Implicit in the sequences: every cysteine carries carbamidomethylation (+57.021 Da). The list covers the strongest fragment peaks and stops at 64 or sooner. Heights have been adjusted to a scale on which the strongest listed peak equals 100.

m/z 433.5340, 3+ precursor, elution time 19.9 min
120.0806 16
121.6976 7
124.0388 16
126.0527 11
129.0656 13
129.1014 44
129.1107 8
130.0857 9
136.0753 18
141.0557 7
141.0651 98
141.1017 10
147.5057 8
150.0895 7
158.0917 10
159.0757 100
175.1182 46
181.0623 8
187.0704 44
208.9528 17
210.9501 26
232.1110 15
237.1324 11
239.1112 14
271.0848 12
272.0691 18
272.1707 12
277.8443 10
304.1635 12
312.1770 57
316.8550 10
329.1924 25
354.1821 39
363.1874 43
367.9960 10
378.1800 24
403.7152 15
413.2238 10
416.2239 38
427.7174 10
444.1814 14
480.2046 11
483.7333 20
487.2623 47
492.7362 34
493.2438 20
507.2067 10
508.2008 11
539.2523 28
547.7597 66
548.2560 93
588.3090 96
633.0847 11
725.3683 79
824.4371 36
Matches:
#1 GEQCVHTASGPR | very strong
Elemental formula: C51H83N19O19S | Theoretical neutral mass: 1297.5833 Da | Error: -2.4 ppm | Share of listed intensity explained: 58% | Cleavages seen: 10 of 11 | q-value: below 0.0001 | Taxon: Homo sapiens
Fragment ions: y1 = 175.1182, y2 = 272.1707, y3 = 329.1924, y4 = 416.2239, y5 = 487.2623, y6 = 588.3090, y7 = 725.3683, y7^2 = 363.1874, y8 = 824.4371, y9^2 = 492.7362, b2 = 187.0704, y1-17 = 158.0917, y7-18^2 = 354.1821, y8-18^2 = 403.7152, y9-18^2 = 483.7333, y10-18^2 = 547.7597, y10-17^2 = 548.2560, a2 = 159.0757, internal-VH = 237.1324, internal-HT = 239.1112

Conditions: The biological source of the sample is Homo sapiens. The sample: material: retinal pigment epithelium, organelle-enriched fraction; clinical group: no AMD (Minnesota Grading System stage 1). Protein digestion was performed with trypsin. Spectra were acquired on Orbitrap Fusion Lumos.